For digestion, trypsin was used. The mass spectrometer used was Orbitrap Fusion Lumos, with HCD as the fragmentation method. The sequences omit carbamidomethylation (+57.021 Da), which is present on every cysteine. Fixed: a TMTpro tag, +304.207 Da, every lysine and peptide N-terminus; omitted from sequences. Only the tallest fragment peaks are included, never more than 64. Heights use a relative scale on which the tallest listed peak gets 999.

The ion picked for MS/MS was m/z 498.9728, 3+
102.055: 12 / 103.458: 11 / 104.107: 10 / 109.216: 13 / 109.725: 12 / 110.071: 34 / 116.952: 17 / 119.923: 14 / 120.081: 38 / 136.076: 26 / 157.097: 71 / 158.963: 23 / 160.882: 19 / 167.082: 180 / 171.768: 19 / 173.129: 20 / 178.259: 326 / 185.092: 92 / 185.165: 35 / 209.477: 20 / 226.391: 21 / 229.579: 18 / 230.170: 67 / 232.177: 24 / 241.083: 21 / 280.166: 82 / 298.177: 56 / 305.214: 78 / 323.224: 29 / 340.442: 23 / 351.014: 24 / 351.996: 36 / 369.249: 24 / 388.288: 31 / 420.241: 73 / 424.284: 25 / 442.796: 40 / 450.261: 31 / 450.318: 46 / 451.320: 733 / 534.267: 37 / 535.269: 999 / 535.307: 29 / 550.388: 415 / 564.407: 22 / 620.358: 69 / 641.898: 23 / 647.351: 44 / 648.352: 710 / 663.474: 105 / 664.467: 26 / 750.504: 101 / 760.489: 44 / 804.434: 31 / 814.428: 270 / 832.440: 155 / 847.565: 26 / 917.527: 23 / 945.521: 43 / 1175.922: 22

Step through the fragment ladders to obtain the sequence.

Precursor m/z 498.9728 at 3+ works out to 1493.897 Da neutral mass.

y ions read from the C-terminal end; the starting point is water plus a proton (19.018):
y1 451.320: +432.302 = K(+304.21)
y2 550.388: +99.068 = V
y3 663.474: +113.086 = L/I
y4 750.504: +87.030 = S
y5 847.565: +97.061 = P
What remains between the final y ion and the whole peptide (MH+)? 647.34 = an unread stretch

Reading from the N-terminal end, the b series starts at a proton (1.007):
b1 420.241: +419.234 = D with the terminal +304.21
b2 535.269: +115.028 = D
b3 648.352: +113.083 = L/I
b5 832.440: +184.088 = a gap (could be P + S, in either order)
b6 945.521: +113.081 = L/I
From the last b ion to the whole peptide (MH+ - H2O): 531.37 = a gap (could be K(+304.21) + V, in either order)

Matched peptide: DDIPSLVK. Calculated mass: 1493.895 Da. The ladders do not distinguish L from I.

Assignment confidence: confident
Peaks accounted for:
157.097 → internal PS-CO
167.082 → internal PS-H2O
185.092 → internal PS
280.166 → internal IPS-H2O
298.177 → internal IPS
305.214 → intact tag
420.241 → b1
424.284 → y5^2
451.320 → y1
535.269 → b2
550.388 → y2
620.358 → a3
648.352 → b3
663.474 → y3
750.504 → y4
814.428 → b5-H2O
832.440 → b5
847.565 → y5
917.527 → a6
945.521 → b6